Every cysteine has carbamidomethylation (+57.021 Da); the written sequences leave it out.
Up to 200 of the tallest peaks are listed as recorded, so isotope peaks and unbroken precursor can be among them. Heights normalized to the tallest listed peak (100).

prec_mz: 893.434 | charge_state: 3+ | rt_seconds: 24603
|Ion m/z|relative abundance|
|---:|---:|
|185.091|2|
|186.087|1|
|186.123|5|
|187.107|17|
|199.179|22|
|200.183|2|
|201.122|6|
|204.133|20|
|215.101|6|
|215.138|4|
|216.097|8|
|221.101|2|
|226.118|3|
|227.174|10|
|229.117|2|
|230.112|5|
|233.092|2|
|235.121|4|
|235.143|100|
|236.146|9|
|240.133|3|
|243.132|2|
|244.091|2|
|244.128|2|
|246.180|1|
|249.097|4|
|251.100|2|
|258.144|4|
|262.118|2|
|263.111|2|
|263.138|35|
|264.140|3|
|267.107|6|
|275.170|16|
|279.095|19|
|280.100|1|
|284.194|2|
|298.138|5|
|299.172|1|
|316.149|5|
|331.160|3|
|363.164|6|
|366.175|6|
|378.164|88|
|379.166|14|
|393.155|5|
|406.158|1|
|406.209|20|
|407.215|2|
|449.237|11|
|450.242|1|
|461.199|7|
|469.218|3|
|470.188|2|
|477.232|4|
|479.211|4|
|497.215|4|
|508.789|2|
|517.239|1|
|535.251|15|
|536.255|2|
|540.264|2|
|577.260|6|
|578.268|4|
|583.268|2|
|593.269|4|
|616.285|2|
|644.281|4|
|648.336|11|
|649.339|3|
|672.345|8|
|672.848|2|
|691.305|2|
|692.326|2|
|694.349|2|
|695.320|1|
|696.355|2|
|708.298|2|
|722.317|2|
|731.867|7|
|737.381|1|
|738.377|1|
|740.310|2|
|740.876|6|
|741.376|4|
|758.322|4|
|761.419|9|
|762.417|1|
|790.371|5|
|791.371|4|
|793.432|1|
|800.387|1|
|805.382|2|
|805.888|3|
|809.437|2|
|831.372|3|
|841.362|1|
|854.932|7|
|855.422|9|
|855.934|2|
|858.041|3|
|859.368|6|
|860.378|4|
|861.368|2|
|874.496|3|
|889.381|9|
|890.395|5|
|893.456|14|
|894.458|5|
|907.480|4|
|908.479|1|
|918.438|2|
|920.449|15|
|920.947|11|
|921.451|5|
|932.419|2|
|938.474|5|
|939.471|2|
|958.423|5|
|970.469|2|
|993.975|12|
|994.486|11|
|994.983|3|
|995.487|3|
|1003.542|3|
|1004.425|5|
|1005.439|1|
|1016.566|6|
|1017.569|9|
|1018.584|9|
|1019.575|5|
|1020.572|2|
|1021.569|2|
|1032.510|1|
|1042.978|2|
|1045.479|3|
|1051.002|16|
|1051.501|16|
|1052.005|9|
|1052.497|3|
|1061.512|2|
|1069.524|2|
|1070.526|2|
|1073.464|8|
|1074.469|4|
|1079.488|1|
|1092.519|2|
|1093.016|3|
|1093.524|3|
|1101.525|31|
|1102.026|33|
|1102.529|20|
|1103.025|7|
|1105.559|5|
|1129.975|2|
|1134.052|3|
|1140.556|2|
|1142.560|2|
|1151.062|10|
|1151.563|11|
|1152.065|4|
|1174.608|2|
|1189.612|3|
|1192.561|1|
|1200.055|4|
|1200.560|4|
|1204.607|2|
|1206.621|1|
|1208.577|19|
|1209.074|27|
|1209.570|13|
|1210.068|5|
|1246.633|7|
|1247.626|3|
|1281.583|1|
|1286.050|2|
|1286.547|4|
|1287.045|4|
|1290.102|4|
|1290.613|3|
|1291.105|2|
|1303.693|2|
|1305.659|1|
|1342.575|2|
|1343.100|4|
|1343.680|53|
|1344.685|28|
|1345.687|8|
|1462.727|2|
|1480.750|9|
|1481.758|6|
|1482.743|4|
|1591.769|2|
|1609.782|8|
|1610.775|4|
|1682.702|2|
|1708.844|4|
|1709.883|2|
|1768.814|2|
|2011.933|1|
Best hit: VYDVTNFMVEHPGGEEILLEMAGK
Match confidence: high
Modified residues: none
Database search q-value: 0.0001
From protein: Cytochrome b5 (TRIADDRAFT_9293, B3SCI3)
Observed mass: 2677.280 Da
Ions assigned: [(204.133, "y2"), (275.170, "y3"), (406.209, "y4"), (535.251, "y5"), (648.336, "y6"), (761.419, "y7"), (874.496, "y8"), (1003.542, "y9"), (1189.612, "y11"), (1246.633, "y12"), (1343.680, "y13"), (672.345, "y13++"), (1480.750, "y14"), (740.876, "y14++"), (1609.782, "y15"), (1708.844, "y16"), (854.932, "y16++"), (920.449, "y17++"), (993.975, "y18++"), (1051.002, "y19++"), (1101.525, "y20++"), (1151.062, "y21++"), (1208.577, "y22++"), (1290.102, "y23++"), (263.138, "b2"), (378.164, "b3"), (477.232, "b4"), (692.326, "b6"), (186.123, "y2-H2O"), (187.107, "y2-NH3"), (258.144, "y3-NH3"), (517.239, "y5-H2O"), (1462.727, "y14-H2O"), (731.867, "y14-H2O++"), (1591.769, "y15-H2O"), (1092.519, "y20-H2O++"), (1093.016, "y20-NH3++"), (1200.055, "y22-NH3++"), (1281.583, "y23-NH3++"), (235.143, "a2"), (449.237, "a4"), (199.179, "internal-IL-CO"), (201.122, "internal-VT"), (215.101, "internal-DV"), (215.138, "internal-EI-CO"), (216.097, "internal-TN"), (227.174, "internal-IL"), (229.117, "internal-VE"), (243.132, "internal-EI"), (244.091, "internal-GGE"), (249.097, "internal-EH-H2O"), (251.100, "internal-YD-CO"), (262.118, "internal-NF"), (267.107, "internal-EH"), (279.095, "internal-YD"), (298.138, "internal-DVT-H2O"), (316.149, "internal-DVT"), (363.164, "internal-TNF"), (366.175, "internal-VEH"), (393.155, "internal-NFM"), (470.188, "internal-PGGEE"), (479.211, "internal-YDVT"), (497.215, "internal-MVEH"), (583.268, "internal-PGGEEI"), (200.183, "internal-IL-CO iso1"), (236.146, "a2 iso1"), (264.140, "b2 iso1"), (280.100, "internal-YD iso1"), (379.166, "b3 iso1"), (407.215, "y4 iso1"), (450.242, "a4 iso1"), (536.255, "y5 iso1"), (649.339, "y6 iso1"), (672.848, "y13++ iso1"), (741.376, "y14++ iso1"), (762.417, "y7 iso1"), (920.947, "y17++ iso1"), (921.451, "y17++ iso2"), (1051.501, "y19++ iso1"), (1052.005, "y19++ iso2"), (1093.524, "y20-NH3++ iso1"), (1102.026, "y20++ iso1"), (1102.529, "y20++ iso2"), (1103.025, "y20++ iso3"), (1151.563, "y21++ iso1"), (1152.065, "y21++ iso2"), (1200.560, "y22-NH3++ iso1"), (1209.074, "y22++ iso1"), (1209.570, "y22++ iso2"), (1210.068, "y22++ iso3"), (1290.613, "y23++ iso1"), (1291.105, "y23++ iso2"), (1344.685, "y13 iso1"), (1345.687, "y13 iso2"), (1481.758, "y14 iso1"), (1610.775, "y15 iso1")]

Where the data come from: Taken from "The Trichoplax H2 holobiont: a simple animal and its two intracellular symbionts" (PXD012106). organism=Trichoplax sp. H2. Sample details: material: whole animals. Proteolysis was carried out with trypsin. The measurements used Q Exactive as the mass spectrometer and HCD for fragmentation.